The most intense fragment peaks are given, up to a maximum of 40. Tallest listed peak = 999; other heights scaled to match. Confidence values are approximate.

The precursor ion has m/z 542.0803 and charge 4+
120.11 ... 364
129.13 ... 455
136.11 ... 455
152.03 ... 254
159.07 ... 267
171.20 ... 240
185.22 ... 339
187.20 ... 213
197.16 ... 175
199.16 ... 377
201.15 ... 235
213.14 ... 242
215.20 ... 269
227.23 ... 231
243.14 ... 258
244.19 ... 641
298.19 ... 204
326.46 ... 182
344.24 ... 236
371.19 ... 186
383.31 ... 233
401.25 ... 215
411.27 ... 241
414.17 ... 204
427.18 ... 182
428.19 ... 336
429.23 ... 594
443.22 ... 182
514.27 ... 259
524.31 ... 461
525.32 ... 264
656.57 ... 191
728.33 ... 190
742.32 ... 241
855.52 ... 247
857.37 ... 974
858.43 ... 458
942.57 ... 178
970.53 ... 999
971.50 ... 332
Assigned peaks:
* 244.19 = y2 +PK
* 414.17 = y4 +GI
* 855.52 = y8
* 243.14 = b2 +IE
* 371.19 = b3 +K
* 129.13 = y1-H2O
* 227.23 = y2-NH3
* 215.20 = a2
* 428.19 = b7++ or y8++
* 656.57 = y12++ or y6
* 159.07 = immonium W
Suggested sequence: IEKLLAWLETLKAELGIPK, probability 90%
Mods: none; Molecular formula: C103H173N23O27; Error: +2.3 ppm; Matched intensity: 26%; Bond coverage: 5 of 18; Source protein: Bifunctional aldehyde-alcohol dehydrogenase AdhE (adhE, P0A9Q8); Species: Escherichia coli; Residues whose order the peaks leave open: I1-E2, L4-L11, K12-L15, G16-I17, P18-K19

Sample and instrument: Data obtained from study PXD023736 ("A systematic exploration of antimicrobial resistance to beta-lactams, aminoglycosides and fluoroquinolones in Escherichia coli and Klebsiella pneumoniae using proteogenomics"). Sampled organism(s): Escherichia coli. The sample was digested using trypsin. These are HCD spectra acquired on Orbitrap Fusion Lumos. Low-resolution MS/MS; allow 0.5 m/z on fragment masses.